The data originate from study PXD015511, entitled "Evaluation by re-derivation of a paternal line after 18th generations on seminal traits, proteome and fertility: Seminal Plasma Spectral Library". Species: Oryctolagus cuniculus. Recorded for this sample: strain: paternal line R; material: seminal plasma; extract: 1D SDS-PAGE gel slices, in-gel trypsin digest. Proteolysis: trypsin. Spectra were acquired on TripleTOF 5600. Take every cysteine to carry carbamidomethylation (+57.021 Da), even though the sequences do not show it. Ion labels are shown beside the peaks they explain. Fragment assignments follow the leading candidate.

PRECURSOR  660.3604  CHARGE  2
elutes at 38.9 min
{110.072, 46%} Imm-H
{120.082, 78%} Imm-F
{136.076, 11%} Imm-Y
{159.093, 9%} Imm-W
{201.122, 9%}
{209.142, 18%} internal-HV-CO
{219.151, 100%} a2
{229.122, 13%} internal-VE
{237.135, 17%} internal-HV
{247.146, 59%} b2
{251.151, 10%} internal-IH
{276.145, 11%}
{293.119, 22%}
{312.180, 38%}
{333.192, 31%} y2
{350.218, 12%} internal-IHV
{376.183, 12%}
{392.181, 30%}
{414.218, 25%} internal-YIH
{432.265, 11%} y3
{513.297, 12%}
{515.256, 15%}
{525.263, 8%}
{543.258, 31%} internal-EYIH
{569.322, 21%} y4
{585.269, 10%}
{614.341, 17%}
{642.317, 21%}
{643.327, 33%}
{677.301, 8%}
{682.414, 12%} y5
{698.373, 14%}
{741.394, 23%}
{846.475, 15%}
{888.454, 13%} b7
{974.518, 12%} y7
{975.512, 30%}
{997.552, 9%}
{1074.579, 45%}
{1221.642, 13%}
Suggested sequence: VFVEYIHVWK (confidence 0.99)
Modifications: none | Molecular formula: C67H94N14O14 | Explained intensity: 57% | Precursor neutral mass: 1318.706 Da